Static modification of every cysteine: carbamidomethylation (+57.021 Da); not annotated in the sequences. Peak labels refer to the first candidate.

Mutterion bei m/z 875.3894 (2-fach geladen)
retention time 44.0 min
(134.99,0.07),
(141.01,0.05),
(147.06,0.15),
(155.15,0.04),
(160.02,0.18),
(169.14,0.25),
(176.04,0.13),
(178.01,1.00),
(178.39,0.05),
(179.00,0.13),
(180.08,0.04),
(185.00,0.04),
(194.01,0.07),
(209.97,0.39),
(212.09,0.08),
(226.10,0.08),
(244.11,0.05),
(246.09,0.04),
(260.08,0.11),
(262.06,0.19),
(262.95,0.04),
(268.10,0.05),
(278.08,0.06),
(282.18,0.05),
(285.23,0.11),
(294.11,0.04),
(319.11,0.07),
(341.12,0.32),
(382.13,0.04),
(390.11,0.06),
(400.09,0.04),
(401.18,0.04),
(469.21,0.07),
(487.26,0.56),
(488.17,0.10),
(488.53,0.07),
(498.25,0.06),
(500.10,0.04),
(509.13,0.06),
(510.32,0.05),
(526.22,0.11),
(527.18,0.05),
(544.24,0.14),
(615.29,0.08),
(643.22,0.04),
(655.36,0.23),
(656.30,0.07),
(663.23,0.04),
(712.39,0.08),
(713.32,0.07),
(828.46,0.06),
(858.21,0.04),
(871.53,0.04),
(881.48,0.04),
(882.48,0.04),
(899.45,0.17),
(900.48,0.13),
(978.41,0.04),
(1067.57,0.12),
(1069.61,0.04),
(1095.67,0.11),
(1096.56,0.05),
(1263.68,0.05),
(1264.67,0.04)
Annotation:
m/z 147.06: y1
m/z 244.11: y2-18
m/z 262.06: y2
m/z 285.23: b2
m/z 319.11: y3
m/z 382.13: b3
m/z 390.11: y4
m/z 487.26: y5
m/z 488.17: y5 isotope
m/z 655.36: y7
m/z 656.30: y7 isotope
m/z 713.32: b6
m/z 828.46: b7
m/z 881.48: b8-18
m/z 899.45: b8
m/z 900.48: b8 isotope
m/z 978.41: b9-18
m/z 1067.57: a10
m/z 1095.67: b10
m/z 1096.56: b10 isotope
m/z 1263.68: b12
m/z 1264.67: b12 isotope
Sequence: FHPDTDDAPVPAPAGDQ
Est. probability: 99%
Modifications: none; Elemental formula: C76H108N20O28; Share of listed intensity explained: 36%; Backbone bonds with an ion: 11 of 16; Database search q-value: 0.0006; Observed mass: 1748.764 Da; Cleavage: one end was not made by the enzyme

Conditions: Digestion of the proteins employed trypsin. Tandem mass spectra were obtained by HCD. Fragment tolerance: 0.5 m/z.